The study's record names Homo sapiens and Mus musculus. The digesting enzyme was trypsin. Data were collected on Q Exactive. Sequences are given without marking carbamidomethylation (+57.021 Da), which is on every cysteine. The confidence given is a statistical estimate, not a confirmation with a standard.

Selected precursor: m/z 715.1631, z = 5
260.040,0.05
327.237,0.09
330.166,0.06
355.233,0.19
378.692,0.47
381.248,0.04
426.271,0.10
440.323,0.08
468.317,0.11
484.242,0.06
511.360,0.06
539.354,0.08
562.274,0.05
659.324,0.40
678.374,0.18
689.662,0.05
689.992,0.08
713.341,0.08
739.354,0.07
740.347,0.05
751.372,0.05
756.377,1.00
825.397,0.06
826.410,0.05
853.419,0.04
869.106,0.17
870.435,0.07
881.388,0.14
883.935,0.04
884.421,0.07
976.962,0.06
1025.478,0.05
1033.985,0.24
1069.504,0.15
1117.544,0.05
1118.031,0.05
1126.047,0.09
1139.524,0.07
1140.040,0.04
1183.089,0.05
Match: AGLLLAPGHQGPQRPVKDEPQDGENPNPPNWSR (90%)
PTMs: none
Error: +2.1 ppm
Intensity explained: 59%
Backbone bonds with an ion: 7 of 32
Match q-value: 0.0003
Protein match: Nitric oxide-associated protein 1 (NOA1, Q8NC60)
Fragment annotation: 327.24 = a4 | 330.17 = y5 2+ | 355.23 = b4 | 378.69 = y6 2+ | 440.32 = a5 | 468.32 = b5 | 484.24 = y8 2+ | 511.36 = a6 | 539.35 = b6 | 562.27 = y4 | 659.32 = y5 | 739.35 = y6-NH3 | 756.38 = y6 | 869.11 = b25 3+